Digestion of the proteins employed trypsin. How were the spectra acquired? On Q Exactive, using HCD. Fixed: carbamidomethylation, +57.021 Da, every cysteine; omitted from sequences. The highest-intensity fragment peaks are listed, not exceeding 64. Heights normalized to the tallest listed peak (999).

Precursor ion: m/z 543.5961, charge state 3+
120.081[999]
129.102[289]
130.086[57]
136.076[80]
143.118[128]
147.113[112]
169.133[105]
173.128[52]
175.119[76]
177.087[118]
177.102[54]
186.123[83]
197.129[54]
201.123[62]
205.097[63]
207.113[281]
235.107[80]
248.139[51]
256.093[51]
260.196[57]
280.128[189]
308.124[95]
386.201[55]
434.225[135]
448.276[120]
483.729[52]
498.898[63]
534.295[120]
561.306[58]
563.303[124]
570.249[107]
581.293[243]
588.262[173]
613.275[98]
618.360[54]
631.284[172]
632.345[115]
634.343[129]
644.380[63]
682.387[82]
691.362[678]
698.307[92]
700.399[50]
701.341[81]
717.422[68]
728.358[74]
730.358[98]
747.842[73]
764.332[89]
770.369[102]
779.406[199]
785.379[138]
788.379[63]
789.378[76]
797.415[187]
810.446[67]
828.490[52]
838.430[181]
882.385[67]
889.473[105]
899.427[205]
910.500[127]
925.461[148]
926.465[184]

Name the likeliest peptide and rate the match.
KPGTCSVNGFFGTEK, probability 0.99

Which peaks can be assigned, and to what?
147.113	y1
434.225	y4
581.293	y5
728.358	y6
785.379	y7
899.427	y8
631.284	b6
730.358	b7
129.102	y1-H2O
130.086	y1-NH3
613.275	b6-H2O
120.081	imm(F)

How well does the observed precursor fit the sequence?
The expected m/z is 543.5961, making the error 0.0 ppm.

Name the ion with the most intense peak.
m/z 120.081 is due to imm(F), that is, the immonium ion of phenylalanine.

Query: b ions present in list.
b6 and b7.

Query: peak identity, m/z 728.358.
That's y6 at m/z 728.358, in other words the last 6 residues (FFGTEK), charge 1+.